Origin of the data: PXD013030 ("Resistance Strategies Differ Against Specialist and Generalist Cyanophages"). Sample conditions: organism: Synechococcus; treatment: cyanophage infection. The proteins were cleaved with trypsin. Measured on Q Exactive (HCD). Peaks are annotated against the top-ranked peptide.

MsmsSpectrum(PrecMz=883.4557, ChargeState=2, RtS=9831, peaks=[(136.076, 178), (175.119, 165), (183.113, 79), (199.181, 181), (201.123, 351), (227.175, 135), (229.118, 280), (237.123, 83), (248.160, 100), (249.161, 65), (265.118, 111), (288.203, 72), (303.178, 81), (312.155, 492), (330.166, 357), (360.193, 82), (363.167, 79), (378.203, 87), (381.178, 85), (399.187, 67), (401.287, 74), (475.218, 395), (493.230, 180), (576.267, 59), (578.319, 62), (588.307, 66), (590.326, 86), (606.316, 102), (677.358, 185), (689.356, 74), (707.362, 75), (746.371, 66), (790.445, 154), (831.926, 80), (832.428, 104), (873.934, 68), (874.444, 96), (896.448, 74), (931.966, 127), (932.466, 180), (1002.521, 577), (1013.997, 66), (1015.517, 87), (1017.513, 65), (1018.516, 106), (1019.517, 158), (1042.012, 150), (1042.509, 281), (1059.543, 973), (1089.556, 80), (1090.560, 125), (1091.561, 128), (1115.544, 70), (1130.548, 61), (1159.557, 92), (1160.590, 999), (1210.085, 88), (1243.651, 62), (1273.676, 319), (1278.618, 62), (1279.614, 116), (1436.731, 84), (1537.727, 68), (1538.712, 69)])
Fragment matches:
- imm. Y, 136.076
- y1, 175.119
- a2, 201.123
- b2, 229.118
- int. TY-CO, 237.123
- int. TY, 265.118
- y2, 303.178
- b3-H2O, 312.155
- b3, 330.166
- int. LTY-H2O, 360.193
- int. LTY, 378.203
- b4-H2O, 475.218
- b4, 493.230
- a5, 578.319
- b5-H2O, 588.307
- y5, 590.326
- b5, 606.316
- y6, 677.358
- b6-H2O, 689.356
- b6, 707.362
- b7-H2O, 746.371
- y7, 790.445
- precursor-H2O++, 874.444
- y9, 1002.521
- y10-NH3, 1042.509
- y10, 1059.543
- b10, 1089.556
- y11, 1160.590
- y12, 1273.676
- y13, 1436.731
ID: DLTYLTGPDLSSTVQR
Match probability: 99%
Mods: none
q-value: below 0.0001
Precursor neutral mass: 1764.897 Da
Order taken from the database: D1-L2, P8-D9, S12-V14